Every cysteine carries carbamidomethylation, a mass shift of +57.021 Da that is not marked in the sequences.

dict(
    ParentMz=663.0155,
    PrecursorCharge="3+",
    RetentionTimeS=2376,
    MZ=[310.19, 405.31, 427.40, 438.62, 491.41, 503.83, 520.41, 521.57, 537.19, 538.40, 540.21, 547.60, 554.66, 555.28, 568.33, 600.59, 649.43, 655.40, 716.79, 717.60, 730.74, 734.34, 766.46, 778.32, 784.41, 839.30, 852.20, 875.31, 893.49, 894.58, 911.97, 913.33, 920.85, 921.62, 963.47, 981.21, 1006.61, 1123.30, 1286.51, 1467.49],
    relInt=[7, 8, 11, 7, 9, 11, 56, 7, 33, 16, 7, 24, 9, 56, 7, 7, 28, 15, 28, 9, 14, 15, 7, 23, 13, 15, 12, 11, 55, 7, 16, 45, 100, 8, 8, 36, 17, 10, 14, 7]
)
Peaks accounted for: [(310.19, "y2+ +YK"), (520.41, "y4+ +PL"), (649.43, "y5+ +E"), (778.32, "y6+ +E"), (893.49, "y7+ +D"), (1006.61, "y8+ +L"), (503.83, "y8++"), (568.33, "y9++ +E"), (716.79, "y12++ +PEA"), (766.46, "y13++ +V"), (555.28, "b5+"), (491.41, "b9++"), (547.60, "b10++ +L"), (1467.49, "b13+ +DEE"), (734.34, "b13++"), (839.30, "b15++ +PL"), (920.85, "b16++ +Y"), (405.31, "y3-H2O+"), (875.31, "y7-H2O+"), (537.19, "b5-H2O+"), (963.47, "b9-H2O+"), (911.97, "b16-H2O++"), (521.57, "y4+ isotope"), (894.58, "y7+ isotope")]
Peptide call: QTILVPEAELDEEPLYK
Assignment confidence: 99%
Mods: none; Elemental formula: C90H143N19O31; Error: +2.5 ppm; Intensity explained: 71%; Cleavages seen: 10 of 16; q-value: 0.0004; Organism: Anaerotignum neopropionicum

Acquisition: The study covers Acetobacterium wieringae and Anaerotignum neopropionicum DSM 3847. Experimental condition: strain: Acetobacterium wieringae strain JM + Anaerotignum neopropionicum DSM 3847; material: cell pellet; treatment: carbon monoxide with 20 mM acetate; medium: basal medium with 1 mM formate, 0.1 g/L yeast extract, 20 mM acetate, CO/N2/CO2 (50:30:20) headspace; time: day 15; extract: SDS lysate, in-gel trypsin digest; fraction: gel slice 3. The proteins had been digested by trypsin. Mass spectrometer LTQ Orbitrap, fragmentation CID. The fragment scans are low resolution (about ±0.5 m/z).